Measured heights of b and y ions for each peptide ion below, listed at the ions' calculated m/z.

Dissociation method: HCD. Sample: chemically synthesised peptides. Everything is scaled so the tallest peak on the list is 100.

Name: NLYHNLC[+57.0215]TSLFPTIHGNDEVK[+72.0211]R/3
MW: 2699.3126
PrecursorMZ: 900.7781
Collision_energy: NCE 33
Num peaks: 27
175.119 20 y1
228.134 22 b2
302.177 3 y4²⁺
375.235 7 y2
391.198 21 b3
474.303 5 y3
513.752 58 y8²⁺
528.257 16 b4
570.294 11 y9²⁺
603.346 24 y4
620.818 8 y10²⁺
642.299 17 b5
669.344 48 y11²⁺
718.373 8 y5
742.878 17 y12²⁺
755.383 13 b6
799.420 5 y13²⁺
832.416 15 y6
842.936 8 y14²⁺
889.437 99 y7
893.460 4 y15²⁺
1026.496 100 y8
1139.580 18 y9
1240.628 21 y10
1337.681 98 y11
1484.749 18 y12
1684.865 6 y14

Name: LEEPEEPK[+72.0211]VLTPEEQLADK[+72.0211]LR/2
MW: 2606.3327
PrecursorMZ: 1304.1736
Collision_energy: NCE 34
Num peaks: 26
175.119 12 y1
243.134 11 b2
288.203 6 y2
372.177 8 b3
469.229 5 b4
488.319 25 y3
598.272 8 b5
603.346 6 y4
669.345 2 b11²⁺
674.383 6 y5
686.359 16 y11²⁺
727.314 10 b6
787.467 6 y6
915.526 7 y7
941.020 4 y15²⁺
1024.483 3 b8
1044.568 7 y8
1118.589 5 y18²⁺
1123.552 3 b9
1173.611 2 y9
1270.664 100 y10
1371.711 42 y11
1484.796 47 y12
1583.864 21 y13
1783.980 3 y14
1881.033 31 y15

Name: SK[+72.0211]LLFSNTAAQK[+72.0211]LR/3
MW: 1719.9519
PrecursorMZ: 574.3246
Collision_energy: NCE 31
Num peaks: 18
175.119 74 y1
201.123 63 b3²⁺
288.155 77 b2
288.203 30 y2
344.211 7 y5²⁺
401.239 46 b3
482.261 19 b8²⁺
488.319 21 y3
514.324 33 b4
517.779 4 b9²⁺
616.378 47 y4
661.392 38 b5
687.415 100 y5
717.409 12 y12²⁺
758.452 45 y6
817.467 23 y13²⁺
859.500 4 y7
1034.552 3 b9

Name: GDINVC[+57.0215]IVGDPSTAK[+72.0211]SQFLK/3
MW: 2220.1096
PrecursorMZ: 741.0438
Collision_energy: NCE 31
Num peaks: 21
147.113 100 y1
173.056 25 b2
204.136 10 y3²⁺
260.197 23 y2
268.166 16 y4²⁺
286.140 21 b3
400.183 35 b4
407.265 22 y3
447.258 23 y7²⁺
499.251 55 b5
535.324 9 y4
589.824 38 y10²⁺
622.356 18 y5
659.282 3 b6
772.366 12 b7
822.472 23 y6
893.509 23 y7
928.456 21 b9
994.557 30 y8
1178.642 27 y10
1350.690 16 y12

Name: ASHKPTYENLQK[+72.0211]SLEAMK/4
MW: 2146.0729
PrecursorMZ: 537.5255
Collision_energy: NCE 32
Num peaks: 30
147.113 100 y1
159.076 44 b2
278.153 32 y2
296.135 31 b3
349.190 32 y3
393.201 8 b7²⁺
424.230 22 b4
439.736 17 y7²⁺
457.722 18 b8²⁺
478.233 48 y4
490.584 6 b12³⁺
509.257 11 y12³⁺
514.743 37 b9²⁺
519.595 13 b13³⁺
557.290 12 b14³⁺
571.285 64 b10²⁺
591.317 37 y5
622.331 9 b6
635.315 79 b11²⁺
678.349 65 y6
763.382 4 y12²⁺
778.889 23 b13²⁺
785.394 17 b7
862.432 11 y14²⁺
878.465 54 y7
914.437 2 b8
926.480 1 y15²⁺
1028.480 2 b9
1141.564 7 b10
1269.622 7 b11

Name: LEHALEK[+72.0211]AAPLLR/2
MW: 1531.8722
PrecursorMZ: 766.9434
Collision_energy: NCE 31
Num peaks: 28
175.119 49 y1
243.134 31 b2
288.203 5 y2
380.193 81 b3
401.287 3 y3
447.240 3 b7²⁺
451.230 69 b4
482.759 3 b8²⁺
485.290 2 y8²⁺
498.340 50 y4
564.314 22 b5
569.377 43 y5
577.351 1 y10²⁺
623.346 1 b11²⁺
640.414 54 y6
645.880 100 y11²⁺
693.357 19 b6
710.401 10 y12²⁺
840.530 42 y7
893.473 11 b7
964.510 20 b8
969.573 61 y8
1035.547 14 b9
1082.657 89 y9
1132.600 1 b10
1153.694 66 y10
1245.684 1 b11
1290.753 7 y11

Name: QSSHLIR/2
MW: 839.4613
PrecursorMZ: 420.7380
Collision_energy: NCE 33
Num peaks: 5
175.119 96 y1
269.677 53 y4²⁺
288.203 58 y2
401.287 85 y3
538.346 100 y4

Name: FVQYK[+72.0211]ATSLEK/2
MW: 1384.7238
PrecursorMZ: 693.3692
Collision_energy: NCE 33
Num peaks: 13
147.113 100 y1
247.144 26 b2
276.155 77 y2
375.203 23 b3
476.271 32 y4
555.795 13 b9²⁺
577.319 28 y5
648.356 65 y6
738.382 19 b5
809.419 15 b6
848.472 15 y7
1011.536 31 y8
1110.583 24 b9

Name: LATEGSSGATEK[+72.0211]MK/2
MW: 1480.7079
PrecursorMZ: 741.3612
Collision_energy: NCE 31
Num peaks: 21
147.113 44 y1
185.128 85 b2
278.153 12 y2
286.176 26 b3
415.219 8 b4
478.269 28 y3
534.255 8 y10²⁺
559.272 8 b6
607.312 11 y4
646.304 3 b7
649.301 4 y12²⁺
668.308 1 b13²⁺
708.360 49 y5
779.397 23 y6
836.418 57 y7
923.450 73 y8
1010.482 38 y9
1067.504 100 y10
1196.546 38 y11
1297.594 23 y12
1368.631 2 y13

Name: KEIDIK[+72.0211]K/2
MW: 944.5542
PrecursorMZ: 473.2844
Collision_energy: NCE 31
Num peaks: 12
147.113 100 y1
258.145 21 b2
344.716 4 y5²⁺
347.229 40 y2
371.229 22 b3
460.313 26 y3
486.256 13 b4
575.340 28 y4
599.340 16 b5
688.424 96 y5
799.456 31 b6
817.467 70 y6

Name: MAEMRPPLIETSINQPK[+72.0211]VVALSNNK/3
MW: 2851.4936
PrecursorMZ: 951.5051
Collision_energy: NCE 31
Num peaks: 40
131.081 11 y2²⁺
147.113 22 y1
203.085 29 b2
261.156 11 y2
310.138 11 b5²⁺
332.127 19 b3
358.665 3 b6²⁺
375.199 15 y3
407.191 6 b7²⁺
462.231 42 y4
463.168 1 b4
520.275 9 b9²⁺
571.332 51 y10²⁺
575.315 37 y5
584.796 8 b10²⁺
619.269 13 b5
635.320 4 b11²⁺
646.352 26 y6
678.836 11 b12²⁺
735.378 8 b13²⁺
745.420 17 y7
792.441 26 y14²⁺
844.489 29 y8
856.429 31 b15²⁺
907.486 1 y16²⁺
926.459 12 b8
1005.013 16 b17²⁺
1039.543 17 b9
1044.605 13 y9
1054.548 9 b18²⁺
1139.600 5 b20²⁺
1141.658 100 y10
1168.585 7 b10
1269.633 6 b11
1269.716 1 y11
1356.665 7 b12
1383.759 21 y12
1469.749 15 b13
1583.792 6 b14
1583.875 1 y14

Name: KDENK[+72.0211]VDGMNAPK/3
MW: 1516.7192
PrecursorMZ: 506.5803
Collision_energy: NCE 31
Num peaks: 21
147.113 51 y1
244.129 32 b2
244.166 70 y2
315.203 13 y3
344.169 62 b5²⁺
366.671 3 y7²⁺
373.172 17 b3
416.205 2 y8²⁺
429.246 11 y4
451.217 5 b7²⁺
479.727 1 b8²⁺
487.215 6 b4
573.285 13 y10²⁺
602.269 5 b10²⁺
617.308 35 y6
687.331 40 b5
695.319 4 y12²⁺
732.334 100 y7
786.399 7 b6
831.403 13 y8
1089.488 1 b9

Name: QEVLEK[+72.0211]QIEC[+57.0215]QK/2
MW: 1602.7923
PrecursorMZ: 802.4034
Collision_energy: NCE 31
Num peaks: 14
147.113 40 y1
258.108 100 b2
275.171 12 y2
357.177 78 b3
470.261 14 b4
564.245 3 y4
599.304 7 b5
673.853 1 y10²⁺
677.329 4 y5
799.420 2 b6
927.478 7 b7
1005.503 6 y7
1040.562 1 b8
1457.694 1 b11